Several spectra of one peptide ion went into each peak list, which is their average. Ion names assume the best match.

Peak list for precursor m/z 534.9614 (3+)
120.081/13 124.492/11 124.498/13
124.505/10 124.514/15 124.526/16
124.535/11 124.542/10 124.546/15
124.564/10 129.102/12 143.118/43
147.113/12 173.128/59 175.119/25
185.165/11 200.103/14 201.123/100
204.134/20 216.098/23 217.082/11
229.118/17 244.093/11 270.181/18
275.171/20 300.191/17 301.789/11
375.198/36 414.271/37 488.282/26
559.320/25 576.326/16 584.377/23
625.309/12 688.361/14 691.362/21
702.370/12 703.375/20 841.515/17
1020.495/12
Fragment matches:
| m/z | ion |
|---|---|
| 129.102 | y_1-18 |
| 147.113 | y_1 |
| 173.128 | a_2 |
| 201.123 | b_2 |
| 204.134 | y_2 |
| 270.181 | int VLG |
| 275.171 | y_3 |
| 300.191 | b_3 |
| 691.362 | y_7 |
| 1020.495 | y_11 |
Suggested sequence: SLVLGISGGQDSTLAGK
Match confidence: confident, 99%
PTMs: none | Molecular formula: C68H119N19O25 | Calculated mass: 1601.8625 Da | Share of listed intensity explained: 36% | Bonds covered: 7 of 16 | Species: Escherichia coli

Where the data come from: The sample was taken from Escherichia coli. Precursor fragmentation: HCD.